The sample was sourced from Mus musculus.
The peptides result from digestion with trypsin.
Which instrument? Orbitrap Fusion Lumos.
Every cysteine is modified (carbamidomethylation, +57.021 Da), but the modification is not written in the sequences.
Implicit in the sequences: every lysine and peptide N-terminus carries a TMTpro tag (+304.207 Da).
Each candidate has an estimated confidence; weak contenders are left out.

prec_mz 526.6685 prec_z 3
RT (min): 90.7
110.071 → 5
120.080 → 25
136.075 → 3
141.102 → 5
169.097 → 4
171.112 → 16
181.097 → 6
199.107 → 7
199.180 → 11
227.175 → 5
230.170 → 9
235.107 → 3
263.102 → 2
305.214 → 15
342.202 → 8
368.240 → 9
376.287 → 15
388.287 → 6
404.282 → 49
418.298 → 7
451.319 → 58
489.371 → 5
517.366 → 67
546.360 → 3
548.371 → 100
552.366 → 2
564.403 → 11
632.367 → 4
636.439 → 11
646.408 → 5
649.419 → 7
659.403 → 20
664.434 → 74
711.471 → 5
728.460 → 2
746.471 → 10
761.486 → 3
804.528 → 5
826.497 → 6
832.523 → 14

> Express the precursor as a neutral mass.
Subtract 1.00728 from the m/z and multiply the result by 3: 1576.984 Da.

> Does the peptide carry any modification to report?
No.

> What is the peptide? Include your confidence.
VIFPAPTPK (high, 99%)

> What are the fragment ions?
| m/z | ion |
|---|---|
| 451.32 | y1 |
| 548.37 | y2 |
| 649.42 | y3 |
| 746.47 | y4 |
| 404.28 | b1 |
| 517.37 | b2 |
| 664.43 | b3 |
| 761.49 | b4 |
| 832.52 | b5 |
| 728.46 | y4-H2O |
| 376.29 | a1 |
| 489.37 | a2 |
| 636.44 | a3 |
| 804.53 | a5 |
| 141.10 | int(PA-CO) |
| 169.10 | int(PA) |
| 171.11 | int(PT-CO) |
| 181.10 | int(PT-H2O) |
| 199.11 | int(PT) |
| 120.08 | F immonium |
| 305.21 | tag ion |

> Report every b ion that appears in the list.
b1, b2, b3, b4 and b5.